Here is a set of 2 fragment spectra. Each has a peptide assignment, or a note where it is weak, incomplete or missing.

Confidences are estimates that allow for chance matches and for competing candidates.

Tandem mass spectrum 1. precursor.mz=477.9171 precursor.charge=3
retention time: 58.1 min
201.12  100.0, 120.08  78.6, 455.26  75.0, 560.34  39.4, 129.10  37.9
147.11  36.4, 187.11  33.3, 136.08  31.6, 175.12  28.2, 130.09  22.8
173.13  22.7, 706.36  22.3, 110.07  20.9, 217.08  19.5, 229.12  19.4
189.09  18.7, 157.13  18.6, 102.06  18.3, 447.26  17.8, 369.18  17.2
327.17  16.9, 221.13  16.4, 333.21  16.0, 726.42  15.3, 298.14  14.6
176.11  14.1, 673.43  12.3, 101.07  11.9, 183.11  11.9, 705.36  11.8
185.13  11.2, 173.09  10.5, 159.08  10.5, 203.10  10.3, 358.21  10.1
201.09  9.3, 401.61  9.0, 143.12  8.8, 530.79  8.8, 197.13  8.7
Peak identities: 102.06 -> E immonium, 129.10 -> y1-H2O, 130.09 -> y1-NH3, 147.11 -> y1, 173.13 -> a2, 183.11 -> b2-H2O, 201.12 -> b2, 333.21 -> y2, 447.26 -> y3, 560.34 -> y4, 673.43 -> y5
Proposed peptide: LSEEDNAILNK[Carboxymethyl]K - 0.75

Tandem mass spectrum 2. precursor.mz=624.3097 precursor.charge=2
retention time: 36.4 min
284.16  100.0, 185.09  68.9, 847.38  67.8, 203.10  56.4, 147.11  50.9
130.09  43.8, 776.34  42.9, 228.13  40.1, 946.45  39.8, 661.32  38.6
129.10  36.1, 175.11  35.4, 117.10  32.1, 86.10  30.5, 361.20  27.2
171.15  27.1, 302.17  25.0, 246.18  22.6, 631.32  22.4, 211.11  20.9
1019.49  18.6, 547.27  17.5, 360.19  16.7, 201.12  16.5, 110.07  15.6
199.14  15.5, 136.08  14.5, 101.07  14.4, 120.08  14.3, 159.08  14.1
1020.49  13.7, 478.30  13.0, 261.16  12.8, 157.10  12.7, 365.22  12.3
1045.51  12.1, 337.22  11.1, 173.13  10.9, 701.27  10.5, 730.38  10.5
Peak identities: 129.10 -> y1-H2O, 130.09 -> y1-NH3, 147.11 -> y1, 171.15 -> int(VV-CO), 173.13 -> int(TV-CO), 175.11 -> a2, 185.09 -> b2-H2O, 199.14 -> int(VV), 201.12 -> int(TV), 203.10 -> b2, 246.18 -> y2, 284.16 -> b3-H2O, 302.17 -> b3, 547.27 -> y5, 661.32 -> y6, 776.34 -> y7, 847.38 -> y8, 946.45 -> y9, 1045.51 -> y10
Proposed peptide: TTVVAN[Deamidated]NGDEVK - 0.80; or TTVVANN[Deamidated]GDEVK - 0.15
Protein: Uterine Lumin Expressed/locailized (ule-5, Q9XWT3) | Species: Caenorhabditis elegans

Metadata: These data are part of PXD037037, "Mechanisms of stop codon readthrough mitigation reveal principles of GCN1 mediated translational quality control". Organisms in this study: Caenorhabditis elegans and Homo sapiens. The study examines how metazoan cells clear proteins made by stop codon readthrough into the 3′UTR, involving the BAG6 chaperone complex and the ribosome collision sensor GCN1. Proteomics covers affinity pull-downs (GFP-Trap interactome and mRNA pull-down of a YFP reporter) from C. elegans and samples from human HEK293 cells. Peptides were produced with trypsin as the protease. Setup: Q Exactive HF, HCD.